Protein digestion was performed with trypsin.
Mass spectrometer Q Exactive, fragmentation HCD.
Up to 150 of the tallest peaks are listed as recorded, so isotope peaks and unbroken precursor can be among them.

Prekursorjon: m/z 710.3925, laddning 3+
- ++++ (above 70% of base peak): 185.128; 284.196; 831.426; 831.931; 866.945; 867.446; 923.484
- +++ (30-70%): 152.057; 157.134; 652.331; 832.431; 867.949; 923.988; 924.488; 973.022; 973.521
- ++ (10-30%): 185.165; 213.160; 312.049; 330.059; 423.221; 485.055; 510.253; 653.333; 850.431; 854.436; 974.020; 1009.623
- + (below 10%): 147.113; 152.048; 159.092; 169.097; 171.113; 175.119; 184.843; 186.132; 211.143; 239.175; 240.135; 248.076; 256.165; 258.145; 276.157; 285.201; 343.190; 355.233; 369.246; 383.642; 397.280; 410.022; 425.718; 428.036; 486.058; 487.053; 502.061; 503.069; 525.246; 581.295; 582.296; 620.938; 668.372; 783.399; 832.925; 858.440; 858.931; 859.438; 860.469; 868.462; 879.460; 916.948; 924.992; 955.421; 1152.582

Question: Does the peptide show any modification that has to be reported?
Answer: No, nothing to report.

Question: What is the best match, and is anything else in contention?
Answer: ALVIAPTRELADQVAASFEK (99%)

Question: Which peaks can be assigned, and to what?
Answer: 147.113 is y1, 276.157 is y2, 423.221 is y3, 510.253 is y4, 581.295 is y5, 652.331 is y6, 879.460 is y8, 831.426 is y15^2+, 866.945 is y16^2+, 923.484 is y17^2+, 973.022 is y18^2+, 185.128 is b2, 284.196 is b3, 397.280 is b4, 258.145 is y2-H2O, 858.440 is y16-NH3^2+, 157.134 is a2, 169.097 is int(AP), 171.113 is int(VA), 185.165 is int(LV-CO), 213.160 is int(LV), 668.372 is int(PTRELA), 186.132 is b2 M+1, 285.201 is b3 M+1, 653.333 is y6 M+1, 831.931 is y15^2+ M+1, 832.431 is y15^2+ M+2, 832.925 is y15^2+ M+3, 867.446 is y16^2+ M+1, 867.949 is y16^2+ M+2, 923.988 is y17^2+ M+1, 924.488 is y17^2+ M+2, 924.992 is y17^2+ M+3, 973.521 is y18^2+ M+1, 974.020 is y18^2+ M+2